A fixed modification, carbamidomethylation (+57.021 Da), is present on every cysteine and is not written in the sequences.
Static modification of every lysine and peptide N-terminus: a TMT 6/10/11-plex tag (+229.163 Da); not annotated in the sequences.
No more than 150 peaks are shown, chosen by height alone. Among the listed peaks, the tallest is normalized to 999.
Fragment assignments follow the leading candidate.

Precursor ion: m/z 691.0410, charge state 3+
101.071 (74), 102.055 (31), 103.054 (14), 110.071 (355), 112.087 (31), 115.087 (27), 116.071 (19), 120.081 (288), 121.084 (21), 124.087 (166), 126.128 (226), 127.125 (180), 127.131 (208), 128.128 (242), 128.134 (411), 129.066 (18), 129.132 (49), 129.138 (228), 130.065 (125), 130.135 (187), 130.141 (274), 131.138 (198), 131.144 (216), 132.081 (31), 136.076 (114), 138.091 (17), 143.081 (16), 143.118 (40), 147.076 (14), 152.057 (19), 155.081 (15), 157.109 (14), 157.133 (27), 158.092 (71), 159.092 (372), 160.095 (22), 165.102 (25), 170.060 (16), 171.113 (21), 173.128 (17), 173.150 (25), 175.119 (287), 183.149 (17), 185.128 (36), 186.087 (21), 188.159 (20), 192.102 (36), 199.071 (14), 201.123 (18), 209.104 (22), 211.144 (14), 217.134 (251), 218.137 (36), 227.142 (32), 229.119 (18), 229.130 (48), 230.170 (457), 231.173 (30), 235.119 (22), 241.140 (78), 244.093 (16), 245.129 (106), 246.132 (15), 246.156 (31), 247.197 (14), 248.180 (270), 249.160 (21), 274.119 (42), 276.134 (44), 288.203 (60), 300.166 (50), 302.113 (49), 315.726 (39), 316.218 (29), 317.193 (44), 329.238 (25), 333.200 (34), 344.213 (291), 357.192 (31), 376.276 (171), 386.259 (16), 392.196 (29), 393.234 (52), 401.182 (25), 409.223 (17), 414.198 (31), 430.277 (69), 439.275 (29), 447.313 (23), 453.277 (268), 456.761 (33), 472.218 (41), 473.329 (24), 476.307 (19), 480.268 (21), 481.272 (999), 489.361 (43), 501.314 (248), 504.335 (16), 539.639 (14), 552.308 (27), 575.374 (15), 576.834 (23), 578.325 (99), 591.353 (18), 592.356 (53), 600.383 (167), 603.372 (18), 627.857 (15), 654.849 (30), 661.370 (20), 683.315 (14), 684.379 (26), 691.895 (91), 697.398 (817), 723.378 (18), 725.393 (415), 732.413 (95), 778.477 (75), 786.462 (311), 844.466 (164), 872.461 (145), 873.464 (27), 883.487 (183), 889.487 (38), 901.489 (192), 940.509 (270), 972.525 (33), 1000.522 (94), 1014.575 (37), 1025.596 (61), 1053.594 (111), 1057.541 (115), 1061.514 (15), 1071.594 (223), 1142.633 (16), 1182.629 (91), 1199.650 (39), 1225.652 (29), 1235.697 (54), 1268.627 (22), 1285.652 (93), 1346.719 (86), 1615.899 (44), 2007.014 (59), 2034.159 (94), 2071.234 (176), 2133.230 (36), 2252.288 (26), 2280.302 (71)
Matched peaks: 481.272 b2, 697.398 a4, 230.170 cleaved tag, 725.393 b4, 128.134 reporter, 159.092 imm(W), 110.071 imm(H), 786.462 y7, 344.213 b1, 120.081 imm(F), 175.119 y1, 130.141 reporter, 453.277 a2, 217.134 internal PF-28, 501.314 y5, 128.128 reporter, 129.138 reporter, 126.128 reporter, 1071.594 y10, 131.144 reporter, 127.131 reporter, 131.138 reporter, 901.489 y8, 130.135 reporter, 127.125 reporter, 600.383 y6, 844.466 a5, 872.461 b5, 1057.541 b7, 245.129 internal PF, 578.325 b3, 1000.522 b6, 1285.652 b9, 1182.629 y11-17, 1346.719 y12, 241.140 b2^2, 101.071 imm(Q), 158.092 y1-17, 430.277 y4, 300.166 y3-17, 302.113 internal DW, 129.132 reporter, 229.130 y2-17, 276.134 internal FQ, 317.193 y3, 274.119 internal DW-28, 472.218 internal GLDW, 143.118 internal GL-28, 1199.650 y11, 1014.575 y9, 218.137 internal PF-28 M+1, 185.128 internal AL, 972.525 a6, 246.156 y2, 414.198 internal QGLD, 357.192 internal WVA, 112.087 imm(R-17), 231.173 cleaved tag M+1, 316.218 a1, 392.196 internal PFF, 115.087 internal AA-28, 873.464 b5 M+1, 157.133 internal AL-28, 401.182 internal DWV, 235.119 internal HP, 160.095 imm(W) M+1, 1268.627 b9-17, 186.087 internal QG, 121.084 imm(F) M+1, 171.113 internal GL, 229.119 internal LD, 201.123 internal LD-28, 143.081 internal AA, 246.132 internal PF M+1, 157.109 y1-18
Candidates, best first:
* NHPFFQGLDWVALAAR	99%
Mods: only the fixed ones
Elemental formula: C95[13C]4H144N25[15N]O23
Monoisotopic mass: 2070.1002 Da
Bonds covered: 15 of 15
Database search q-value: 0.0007
Source protein: Ribosomal protein S6 kinase alpha-4 (RPS6KA4, O75676)
Location: 297-312
Organism: Homo sapiens
Residues the ladder does not order: none

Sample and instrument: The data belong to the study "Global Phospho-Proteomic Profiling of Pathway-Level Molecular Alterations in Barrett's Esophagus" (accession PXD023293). The sample is from Homo sapiens. Sample conditions: material: esophageal biopsy; multiplexed: Barrett's esophagus, paired adjacent normal and non-Barrett's control biopsies. Cleavage enzyme: trypsin. The instrument in this experiment was Q Exactive HF-X. Peaks come from MaxQuant's processed lists, in which most multiply charged fragments are given as 1+.